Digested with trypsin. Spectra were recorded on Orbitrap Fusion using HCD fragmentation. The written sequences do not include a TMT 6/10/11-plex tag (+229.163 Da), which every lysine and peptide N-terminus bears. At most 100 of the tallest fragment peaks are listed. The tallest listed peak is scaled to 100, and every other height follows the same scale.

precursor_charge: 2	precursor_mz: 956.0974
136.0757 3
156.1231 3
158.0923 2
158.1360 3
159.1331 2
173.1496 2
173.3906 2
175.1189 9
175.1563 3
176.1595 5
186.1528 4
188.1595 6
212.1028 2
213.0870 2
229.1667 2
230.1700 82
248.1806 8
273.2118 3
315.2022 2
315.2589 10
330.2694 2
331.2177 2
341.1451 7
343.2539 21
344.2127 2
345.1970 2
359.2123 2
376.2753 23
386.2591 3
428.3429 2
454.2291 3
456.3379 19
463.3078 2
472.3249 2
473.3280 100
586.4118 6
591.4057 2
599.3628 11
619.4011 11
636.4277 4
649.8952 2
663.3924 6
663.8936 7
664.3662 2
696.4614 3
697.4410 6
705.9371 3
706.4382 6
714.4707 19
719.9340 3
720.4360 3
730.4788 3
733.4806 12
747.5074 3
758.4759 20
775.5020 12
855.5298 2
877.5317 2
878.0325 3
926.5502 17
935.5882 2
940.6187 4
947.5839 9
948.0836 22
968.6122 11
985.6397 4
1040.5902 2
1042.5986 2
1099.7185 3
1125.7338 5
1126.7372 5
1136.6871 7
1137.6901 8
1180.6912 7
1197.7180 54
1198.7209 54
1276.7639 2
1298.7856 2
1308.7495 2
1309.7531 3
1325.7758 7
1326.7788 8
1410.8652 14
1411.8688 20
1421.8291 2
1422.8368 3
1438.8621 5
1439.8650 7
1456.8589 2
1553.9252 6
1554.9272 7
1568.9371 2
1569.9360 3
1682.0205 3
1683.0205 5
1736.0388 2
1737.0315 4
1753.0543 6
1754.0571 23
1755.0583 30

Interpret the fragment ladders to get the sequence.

At charge 2+, a precursor m/z of 956.0974 gives a neutral mass of 1910.180 Da.

y-ion series, C-terminus onward, starting at 19.018 (water plus a proton):
y1 376.2753: +357.2575 = K(+229.16)
y2 473.3280: +97.0527 = P
y3 586.4118: +113.0838 = L/I
y4 714.4707: +128.0589 = Q
y6 926.5502: +212.0795 = a gap consistent with D + P
y8 1136.6871: +210.1369 = a gap consistent with L/I + P
y 1568.9371: +432.2500 = a stretch that the mass alone does not identify
Subtracting the last y ion from MH+: 342.25 = L/I with the terminal +229.16

In the b series, reading runs from the N-terminus and begins at a proton (1.007):
b1 343.2539: +342.2466 = L/I with the terminal +229.16
b2 456.3379: +113.0840 = L/I
b3 619.4011: +163.0632 = Y
b4 775.5020: +156.1009 = R
b6 985.6397: +210.1377 = a gap consistent with L/I + P
b8 1197.7180: +212.0783 = a gap consistent with D + P
b9 1325.7758: +128.0578 = Q
b10 1438.8621: +113.0863 = L/I
The last b ion falls 454.31 short of MH+ minus water, which corresponds to a gap consistent with K(+229.16) + P

Partial sequence: LLYR{210.1377}{212.0783}QLPK. L = Leu or Ile.

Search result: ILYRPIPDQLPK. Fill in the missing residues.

210.1377 = PI (calculated 210.137)
212.0783 = PD (calculated 212.080)
Whole peptide: calculated 1910.176 Da, measured 1910.180.

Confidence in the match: confident
Peak annotations:
376.28,y1
473.33,y2
586.41,y3
714.47,y4
926.55,y6
1136.69,y8
1568.94,y11
343.25,b1
456.34,b2
619.40,b3
775.50,b4
985.64,b6
1197.72,b8
599.36,b8^2+
1325.78,b9
663.39,b9^2+
1438.86,b10
719.93,b10^2+
696.46,y4-H2O
697.44,y4-NH3
758.48,b4-NH3
855.53,b5-NH3
968.61,b6-NH3
1180.69,b8-NH3
1308.75,b9-NH3
1421.83,b10-NH3
315.26,a1
428.34,a2
591.41,a3
747.51,a4
1410.87,a10
947.58,prec-NH3^2+
213.09,internal PD
341.15,internal PDQ
454.23,internal IPDQ
664.37,internal PIPDQL
136.08,immonium Y
230.17,tag ion
663.89,b9^2+ isotope
720.44,b10^2+ isotope
1137.69,y8 isotope
1198.72,b8 isotope
1309.75,b9-NH3 isotope
1326.78,b9 isotope
1411.87,a10 isotope
1422.84,b10-NH3 isotope
1439.87,b10 isotope
1569.94,y11 isotope